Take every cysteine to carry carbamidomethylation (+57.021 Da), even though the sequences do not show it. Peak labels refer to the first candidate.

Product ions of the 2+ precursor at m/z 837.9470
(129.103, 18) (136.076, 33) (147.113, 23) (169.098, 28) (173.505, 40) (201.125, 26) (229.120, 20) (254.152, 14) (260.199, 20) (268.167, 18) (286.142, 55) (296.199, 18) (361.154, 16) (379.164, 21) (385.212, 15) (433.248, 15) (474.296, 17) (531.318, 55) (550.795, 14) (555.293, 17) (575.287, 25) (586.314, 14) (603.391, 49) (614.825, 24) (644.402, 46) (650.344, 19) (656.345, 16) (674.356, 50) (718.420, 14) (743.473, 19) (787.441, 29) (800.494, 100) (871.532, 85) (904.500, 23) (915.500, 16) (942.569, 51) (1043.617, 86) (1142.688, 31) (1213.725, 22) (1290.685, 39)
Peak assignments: y1 (147.11) | y2 (260.20) | y5 (603.39) | y6 (718.42) | y7 (904.50) | y11 (1290.69) | b2 (229.12) | b3 (286.14) | b4 (385.21) | y1-H2O (129.10) | a2 (201.13)
Sequence: DLGVGSELWDPVFIK
Match probability: 99%
Next best: n/a
PTMs: none
Matched intensity: 24%
Bond coverage: 8 of 14
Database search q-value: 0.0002
Protein: Mitochondrial genome maintenance protein MGM101 (MGM101, P32787)

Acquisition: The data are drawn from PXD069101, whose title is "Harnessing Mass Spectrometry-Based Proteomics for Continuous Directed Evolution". The material is from Saccharomyces cerevisiae. Recorded for this sample: method: nano C18 LC, Orbitrap Fusion DDA, label-free. The peptides result from digestion with trypsin. Spectra were acquired by HCD fragmentation.